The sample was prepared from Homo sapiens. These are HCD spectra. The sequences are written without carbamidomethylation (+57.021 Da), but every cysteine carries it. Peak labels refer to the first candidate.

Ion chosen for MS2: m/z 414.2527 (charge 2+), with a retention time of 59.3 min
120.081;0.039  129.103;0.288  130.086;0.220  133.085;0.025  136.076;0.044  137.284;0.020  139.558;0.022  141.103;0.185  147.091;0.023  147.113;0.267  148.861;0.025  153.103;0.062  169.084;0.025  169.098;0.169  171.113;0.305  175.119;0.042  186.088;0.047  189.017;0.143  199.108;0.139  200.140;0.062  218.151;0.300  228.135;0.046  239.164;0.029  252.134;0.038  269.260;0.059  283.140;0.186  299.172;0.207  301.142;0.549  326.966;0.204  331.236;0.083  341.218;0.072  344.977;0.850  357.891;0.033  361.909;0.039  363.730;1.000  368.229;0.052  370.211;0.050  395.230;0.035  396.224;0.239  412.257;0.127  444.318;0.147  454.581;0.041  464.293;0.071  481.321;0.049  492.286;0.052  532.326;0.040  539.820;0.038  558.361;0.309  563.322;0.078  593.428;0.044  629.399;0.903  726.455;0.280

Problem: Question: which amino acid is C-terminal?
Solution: K = lysine.

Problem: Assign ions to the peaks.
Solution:
y1 147.113
y2 218.151
y3 331.236
y4 444.318
y5 558.361
y6 629.399
y7 726.455
y7++ 363.730
b2 199.108
y1-H2O 129.103
y1-NH3 130.086
y2-H2O 200.140
b3-H2O 252.134
a2 171.113
internal PA-CO 141.103
internal PA 169.098
internal AN 186.088
internal NL 228.135
internal PAN 283.140
internal ANL 299.172
internal NLL 341.218
internal PANL 396.224
internal ANLL 412.257

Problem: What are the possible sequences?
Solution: TPANLLAK
Estimated probability: 99%

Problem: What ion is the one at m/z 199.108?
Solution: It is b2 at m/z 199.108: the first 2 residues (TP), charge 1+.